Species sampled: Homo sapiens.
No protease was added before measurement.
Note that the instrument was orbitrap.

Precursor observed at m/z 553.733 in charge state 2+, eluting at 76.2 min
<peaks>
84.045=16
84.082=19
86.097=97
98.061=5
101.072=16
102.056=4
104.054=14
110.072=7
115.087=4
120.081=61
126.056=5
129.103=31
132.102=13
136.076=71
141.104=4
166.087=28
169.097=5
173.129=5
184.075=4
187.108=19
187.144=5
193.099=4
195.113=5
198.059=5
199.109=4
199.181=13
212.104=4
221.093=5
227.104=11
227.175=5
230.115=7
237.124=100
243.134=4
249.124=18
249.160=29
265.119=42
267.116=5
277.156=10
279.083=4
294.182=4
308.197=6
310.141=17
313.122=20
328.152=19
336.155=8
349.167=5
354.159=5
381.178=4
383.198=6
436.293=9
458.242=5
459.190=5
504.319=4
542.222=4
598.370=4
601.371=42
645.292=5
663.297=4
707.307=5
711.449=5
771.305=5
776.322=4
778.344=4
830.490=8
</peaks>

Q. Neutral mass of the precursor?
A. The calculation (m/z − 1.00728) × 2 returns 1105.451 Da.

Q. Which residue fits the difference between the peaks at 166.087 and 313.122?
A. That is a gap of 147.035, so it matches methionine (M) with oxidation (residue mass 147.035).

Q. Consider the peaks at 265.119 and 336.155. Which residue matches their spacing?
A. Gap 71.036: alanine (A), residue mass 71.037.

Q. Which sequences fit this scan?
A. TYAPETMM[+15.9949]F [0.99]

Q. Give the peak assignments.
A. 237.124 a2 | 136.076 imm. Y | 120.081 imm. F | 265.119 b2 | 166.087 y1 | 313.122 y2 | 328.152 internal PET | 249.124 y2-CH4SO | 310.141 internal PET-H2O | 84.045 imm. E-H2O | 104.054 imm. M | 336.155 b3 | 707.307 y6-CH4SO | 645.292 b6-H2O | 459.190 internal PETM | 771.305 y6 | 663.297 b6 | 778.344 y7-CH4SO | 776.322 b7-H2O | 102.056 imm. E

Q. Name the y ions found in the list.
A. y1, y2 and y6.

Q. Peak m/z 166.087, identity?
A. The ion observed at m/z 166.087 is y1. It represents the last residue (F), charge 1+.

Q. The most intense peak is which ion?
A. m/z 237.124 represents a2, namely the first 2 residues (TY), charge 1+, minus CO.

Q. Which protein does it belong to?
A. cGMP-inhibited 3',5'-cyclic phosphodiesterase 3A (PDE3A, Q14432), residues 658 to 666.